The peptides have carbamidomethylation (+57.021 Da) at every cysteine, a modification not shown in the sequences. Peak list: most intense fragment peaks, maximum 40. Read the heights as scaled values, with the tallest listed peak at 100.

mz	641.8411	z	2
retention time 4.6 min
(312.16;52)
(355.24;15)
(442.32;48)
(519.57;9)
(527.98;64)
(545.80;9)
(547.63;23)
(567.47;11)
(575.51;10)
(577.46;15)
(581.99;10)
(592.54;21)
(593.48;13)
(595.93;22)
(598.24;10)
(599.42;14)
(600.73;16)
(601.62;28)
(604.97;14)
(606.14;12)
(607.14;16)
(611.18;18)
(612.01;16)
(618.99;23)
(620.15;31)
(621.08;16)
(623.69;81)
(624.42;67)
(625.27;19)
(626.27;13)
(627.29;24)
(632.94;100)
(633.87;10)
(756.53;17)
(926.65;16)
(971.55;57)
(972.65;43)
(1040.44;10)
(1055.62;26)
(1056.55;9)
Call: VKEGLEVTDHR, probability 99%
Modifications: none
Elemental formula: C54H91N17O19
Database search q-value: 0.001
From protein: Acetyl-CoA carboxylase 2 (Acacb, E9Q4Z2)
Residues: 1519-1529
Order not fixed by the main ion series: G4-L5, V7-D9, H10-R11
Annotation:
(312.16;52) y2
(355.24;15) unknown
(442.32;48) unknown
(519.57;9) unknown
(527.98;64) unknown
(545.80;9) unknown
(547.63;23) unknown
(567.47;11) unknown
(575.51;10) unknown
(577.46;15) unknown
(581.99;10) unknown
(592.54;21) y10²⁺
(593.48;13) unknown
(595.93;22) unknown
(598.24;10) unknown
(599.42;14) unknown
(600.73;16) unknown
(601.62;28) unknown
(604.97;14) unknown
(606.14;12) unknown
(607.14;16) unknown
(611.18;18) unknown
(612.01;16) unknown
(618.99;23) unknown
(620.15;31) unknown
(621.08;16) unknown
(623.69;81) unknown
(624.42;67) unknown
(625.27;19) unknown
(626.27;13) unknown
(627.29;24) y5
(632.94;100) precursor-H2O²⁺
(633.87;10) unknown
(756.53;17) y6
(926.65;16) y8
(971.55;57) b9
(972.65;43) b9 13C
(1040.44;10) unknown
(1055.62;26) y9
(1056.55;9) y9 13C

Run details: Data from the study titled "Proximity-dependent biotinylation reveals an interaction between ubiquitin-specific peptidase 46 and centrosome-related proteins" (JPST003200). Sample species: Mus musculus. Sample conditions: strain: Neuro2a; material: cells; treatment: biotin; extract: streptavidin pull-down, SDS-PAGE gel slice, in-gel trypsin digest; method: nanoLC C18, LTQ-Orbitrap Velos Pro, data-dependent CID. Proteins were cut into peptides with trypsin. Expect fragment mass errors of up to 0.5 m/z.